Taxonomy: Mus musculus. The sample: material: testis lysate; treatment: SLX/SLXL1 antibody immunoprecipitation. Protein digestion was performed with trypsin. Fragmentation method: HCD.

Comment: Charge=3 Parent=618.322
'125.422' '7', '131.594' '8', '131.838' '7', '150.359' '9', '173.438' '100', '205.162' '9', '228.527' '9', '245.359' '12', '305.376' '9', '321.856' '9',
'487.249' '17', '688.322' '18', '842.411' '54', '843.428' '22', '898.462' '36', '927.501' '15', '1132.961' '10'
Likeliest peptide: SQRPSTANIPISNPDQK (0.90)
Modifications: none | Molecular formula: C77H129N25O28 | Monoisotopic mass: 1851.9439 Da | Explained intensity: 35% | Bond coverage: 4 of 16 | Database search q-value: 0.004 | Taxon: Mus musculus | Precursor neutral mass: 1851.944 Da
Peak annotations:
mz,ion
487.25,y4
688.32,y6
842.41,b8
898.46,y8